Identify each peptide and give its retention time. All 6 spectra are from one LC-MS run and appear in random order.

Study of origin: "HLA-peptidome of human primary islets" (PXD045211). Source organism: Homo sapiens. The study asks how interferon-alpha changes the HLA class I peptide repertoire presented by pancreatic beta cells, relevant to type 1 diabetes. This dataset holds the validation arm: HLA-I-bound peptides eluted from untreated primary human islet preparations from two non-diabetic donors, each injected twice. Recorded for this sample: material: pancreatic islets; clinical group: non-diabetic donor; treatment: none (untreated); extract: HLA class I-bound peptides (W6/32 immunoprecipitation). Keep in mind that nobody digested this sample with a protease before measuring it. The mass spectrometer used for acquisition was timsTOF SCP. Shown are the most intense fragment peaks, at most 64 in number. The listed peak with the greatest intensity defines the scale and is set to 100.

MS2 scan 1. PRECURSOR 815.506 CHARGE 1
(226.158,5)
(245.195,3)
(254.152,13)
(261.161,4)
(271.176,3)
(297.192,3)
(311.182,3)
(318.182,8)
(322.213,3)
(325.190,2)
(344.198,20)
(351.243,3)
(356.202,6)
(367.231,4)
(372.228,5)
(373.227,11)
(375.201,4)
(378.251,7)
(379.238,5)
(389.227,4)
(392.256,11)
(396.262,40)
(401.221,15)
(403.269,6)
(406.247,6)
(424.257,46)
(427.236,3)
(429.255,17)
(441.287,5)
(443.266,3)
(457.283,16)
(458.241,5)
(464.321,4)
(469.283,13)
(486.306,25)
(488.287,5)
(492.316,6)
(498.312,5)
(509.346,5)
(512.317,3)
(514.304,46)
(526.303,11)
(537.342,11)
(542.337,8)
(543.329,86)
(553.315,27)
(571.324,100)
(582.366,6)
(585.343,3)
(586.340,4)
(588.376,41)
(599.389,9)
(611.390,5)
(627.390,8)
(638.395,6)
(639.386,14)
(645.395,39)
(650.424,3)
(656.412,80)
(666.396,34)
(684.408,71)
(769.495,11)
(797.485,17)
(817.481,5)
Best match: GLGPVFLL, probability 99%
What each peak is:
GPV internal 254.152
a4 297.192
b4 325.190
PVF internal 344.198
LGPV internal 367.231
y3 392.256
a5 396.262
GPVF internal 401.221
b5-18 406.247
b5 424.257
PVFL internal 457.283
a6 543.329
b6-18 553.315
b6 571.324
y5 588.376
y6 645.395
a7 656.412
b7-18 666.396
b7 684.408
p-18 797.485
Eluted at 72.1 min

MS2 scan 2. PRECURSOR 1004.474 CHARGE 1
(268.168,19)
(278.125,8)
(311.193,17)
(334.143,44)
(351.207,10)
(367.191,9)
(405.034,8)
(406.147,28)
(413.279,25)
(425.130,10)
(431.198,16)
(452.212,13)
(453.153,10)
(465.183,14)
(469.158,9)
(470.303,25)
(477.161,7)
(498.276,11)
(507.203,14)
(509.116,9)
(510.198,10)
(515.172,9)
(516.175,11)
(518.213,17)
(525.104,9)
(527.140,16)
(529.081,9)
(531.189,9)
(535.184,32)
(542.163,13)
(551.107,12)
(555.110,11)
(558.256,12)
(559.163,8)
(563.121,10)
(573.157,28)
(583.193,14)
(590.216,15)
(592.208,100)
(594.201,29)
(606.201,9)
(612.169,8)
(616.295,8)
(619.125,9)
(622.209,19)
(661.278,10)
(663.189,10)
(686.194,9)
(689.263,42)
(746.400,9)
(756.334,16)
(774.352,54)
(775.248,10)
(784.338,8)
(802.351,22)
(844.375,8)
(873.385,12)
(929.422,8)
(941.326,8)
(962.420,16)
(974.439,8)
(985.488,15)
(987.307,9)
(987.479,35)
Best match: (-17.03)-QM(+15.99)FEGPLAL, probability 99%
What each peak is:
GPL internal 268.168
FEG internal 334.143
b3 406.147
y4 413.279
FEGP internal 431.198
y5 470.303
b4 535.184
b5 592.208
b6 689.263
y7 746.400
a7 774.352
b7-18 784.338
b7 802.351
b8 873.385
p-17 987.479
Eluted at 72.3 min

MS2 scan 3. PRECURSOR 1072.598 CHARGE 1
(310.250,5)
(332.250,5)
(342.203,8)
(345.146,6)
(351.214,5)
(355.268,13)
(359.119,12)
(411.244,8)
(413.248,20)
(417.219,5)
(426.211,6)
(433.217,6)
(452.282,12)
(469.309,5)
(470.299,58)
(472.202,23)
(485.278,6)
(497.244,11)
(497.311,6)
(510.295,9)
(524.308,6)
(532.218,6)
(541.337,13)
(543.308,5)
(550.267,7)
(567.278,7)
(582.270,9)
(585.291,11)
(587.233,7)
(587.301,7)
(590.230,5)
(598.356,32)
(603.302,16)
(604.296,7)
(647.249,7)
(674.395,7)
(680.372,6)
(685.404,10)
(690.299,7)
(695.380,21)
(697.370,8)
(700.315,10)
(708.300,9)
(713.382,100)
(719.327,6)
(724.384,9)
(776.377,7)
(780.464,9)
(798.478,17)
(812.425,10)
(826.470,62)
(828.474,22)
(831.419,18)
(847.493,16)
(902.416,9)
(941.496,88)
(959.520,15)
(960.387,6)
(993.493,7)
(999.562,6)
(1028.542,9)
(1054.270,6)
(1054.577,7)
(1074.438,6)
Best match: KLLDAGDLDI, probability 99%
What each peak is:
y3-18 342.203
b3 355.268
DAGD internal 359.119
b4 470.299
b5-17 524.308
b5 541.337
y6-18 585.291
b6 598.356
y6 603.302
y6+i 604.296
b7-18 695.380
y7-18 700.315
b7 713.382
a8 798.478
b8 826.470
y8 831.419
b9 941.496
p-18 1054.577
Eluted at 51.6 min

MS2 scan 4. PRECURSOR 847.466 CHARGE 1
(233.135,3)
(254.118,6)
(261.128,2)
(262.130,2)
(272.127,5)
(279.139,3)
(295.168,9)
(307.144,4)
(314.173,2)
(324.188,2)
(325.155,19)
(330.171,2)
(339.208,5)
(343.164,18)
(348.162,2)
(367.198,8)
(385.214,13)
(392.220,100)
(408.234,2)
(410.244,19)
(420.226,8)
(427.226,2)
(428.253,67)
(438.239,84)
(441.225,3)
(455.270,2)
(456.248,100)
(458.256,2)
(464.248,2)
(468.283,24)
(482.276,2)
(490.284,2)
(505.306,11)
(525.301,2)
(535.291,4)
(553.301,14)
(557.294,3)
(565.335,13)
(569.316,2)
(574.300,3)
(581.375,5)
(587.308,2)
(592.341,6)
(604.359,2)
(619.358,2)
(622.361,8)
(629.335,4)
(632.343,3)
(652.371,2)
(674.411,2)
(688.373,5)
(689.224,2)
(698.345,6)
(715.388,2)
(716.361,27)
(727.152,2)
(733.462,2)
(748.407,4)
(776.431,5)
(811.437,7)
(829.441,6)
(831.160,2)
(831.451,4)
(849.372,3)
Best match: APSSLPYL, probability 95%
What each peak is:
PY-28 internal 233.135
PSS-18 internal 254.118
PY internal 261.128
PSS internal 272.127
y2 295.168
b4-18 325.155
b4 343.164
PSSL internal 385.214
y3 392.220
a5 428.253
b5-18 438.239
b5 456.248
y4 505.306
a6 525.301
b6-18 535.291
b6 553.301
y5 592.341
a7 688.373
b7-18 698.345
b7 716.361
y7 776.431
p-18 829.441
Eluted at 52.7 min

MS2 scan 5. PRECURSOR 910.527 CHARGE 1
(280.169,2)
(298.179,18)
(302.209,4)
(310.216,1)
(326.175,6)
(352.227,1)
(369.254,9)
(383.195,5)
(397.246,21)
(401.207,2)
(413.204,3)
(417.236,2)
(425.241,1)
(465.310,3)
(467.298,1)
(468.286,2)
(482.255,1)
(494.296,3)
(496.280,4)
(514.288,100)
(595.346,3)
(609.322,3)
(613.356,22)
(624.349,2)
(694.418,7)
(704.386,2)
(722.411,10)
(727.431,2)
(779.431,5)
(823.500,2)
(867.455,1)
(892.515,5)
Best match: SPIVPDLGL, probability 99%
What each peak is:
b3 298.179
y3 302.209
PIV internal 310.216
PDL internal 326.175
a4 369.254
PDLG internal 383.195
b4 397.246
y4 417.236
IVPD internal 425.241
b5 494.296
y5-18 496.280
y5 514.288
y6-18 595.346
b6 609.322
y6 613.356
a7 694.418
b7 722.411
b8 779.431
y8 823.500
p-18 892.515
Eluted at 63.7 min

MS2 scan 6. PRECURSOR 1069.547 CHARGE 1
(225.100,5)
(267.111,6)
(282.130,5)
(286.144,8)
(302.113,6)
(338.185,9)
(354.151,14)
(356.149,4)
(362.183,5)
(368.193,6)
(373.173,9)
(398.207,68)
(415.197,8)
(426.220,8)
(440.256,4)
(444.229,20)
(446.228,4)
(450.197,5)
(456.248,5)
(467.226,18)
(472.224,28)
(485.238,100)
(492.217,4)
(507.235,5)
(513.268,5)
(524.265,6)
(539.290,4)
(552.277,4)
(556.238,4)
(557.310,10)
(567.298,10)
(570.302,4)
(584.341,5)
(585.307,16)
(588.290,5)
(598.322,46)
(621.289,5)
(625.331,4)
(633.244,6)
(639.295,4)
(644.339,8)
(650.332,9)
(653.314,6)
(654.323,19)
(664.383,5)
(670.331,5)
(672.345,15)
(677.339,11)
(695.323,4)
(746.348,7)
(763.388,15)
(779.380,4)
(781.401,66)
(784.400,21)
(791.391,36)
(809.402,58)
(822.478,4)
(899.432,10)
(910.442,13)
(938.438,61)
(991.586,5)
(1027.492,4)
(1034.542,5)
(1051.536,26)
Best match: GLDWLSHEL, probability 99%
What each peak is:
SH internal 225.100
HE internal 267.111
b3 286.144
DW internal 302.113
LSH internal 338.185
y3 398.207
LDW internal 415.197
a4 444.229
y4-18 467.226
b4 472.224
y4 485.238
WLSH internal 524.265
a5 557.310
b5-18 567.298
b5 585.307
y5 598.322
a6 644.339
b6-18 654.323
b6 672.345
a7 781.401
y6 784.400
b7-18 791.391
b7 809.402
y7 899.432
a8 910.442
b8 938.438
p-18 1051.536
Eluted at 58.1 min